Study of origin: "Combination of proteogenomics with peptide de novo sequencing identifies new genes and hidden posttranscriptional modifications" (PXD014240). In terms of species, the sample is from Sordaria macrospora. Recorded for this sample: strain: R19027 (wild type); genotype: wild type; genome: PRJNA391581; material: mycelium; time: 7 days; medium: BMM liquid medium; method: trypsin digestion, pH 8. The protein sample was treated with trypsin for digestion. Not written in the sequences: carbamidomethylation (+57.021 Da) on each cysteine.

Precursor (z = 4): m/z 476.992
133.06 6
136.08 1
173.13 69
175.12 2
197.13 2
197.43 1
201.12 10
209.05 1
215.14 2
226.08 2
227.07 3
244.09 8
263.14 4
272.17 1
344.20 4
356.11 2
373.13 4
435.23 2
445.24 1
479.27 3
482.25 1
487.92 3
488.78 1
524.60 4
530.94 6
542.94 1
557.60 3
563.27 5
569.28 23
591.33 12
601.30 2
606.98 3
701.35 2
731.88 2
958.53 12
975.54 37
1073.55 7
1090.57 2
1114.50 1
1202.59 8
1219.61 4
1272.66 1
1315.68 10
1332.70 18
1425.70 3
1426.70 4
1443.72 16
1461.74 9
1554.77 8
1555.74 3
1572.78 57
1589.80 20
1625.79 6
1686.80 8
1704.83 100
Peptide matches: {"SLDQELEDLRDRYPR": "99%"}
Elemental formula: C80H129N25O29
Monoisotopic mass: 1903.9388 Da
Backbone bonds with an ion: 11 of 14
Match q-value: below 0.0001
Source protein: Hypercellular protein HypA (SMACR_06618, A0A8S8ZIF0)
Residues: 127-141
Measured neutral mass: 1903.939 Da
Order not shown by the fragments: S1-L2, L9-D11
Annotated peaks:
- Imm-Y, 136.08
- a(2), 173.13
- y(1), 175.12
- b(2), 201.12
- DQ internal, 244.09
- y(2), 272.17
- DQE internal, 373.13
- y(3), 435.23
- y(7)-H2O++, 479.27
- y(11)+++, 487.92
- y(4), 591.33
- y(9)-H2O++, 601.30
- y(7)-NH3, 958.53
- y(7), 975.54
- y(8)-NH3, 1073.55
- y(8), 1090.57
- y(9)-NH3, 1202.59
- y(9), 1219.61
- y(10)-NH3, 1315.68
- y(10), 1332.70
- y(11)-H2O, 1443.72
- y(11), 1461.74
- y(12)-NH3, 1572.78
- y(12), 1589.80
- y(13)-H2O, 1686.80
- y(13), 1704.83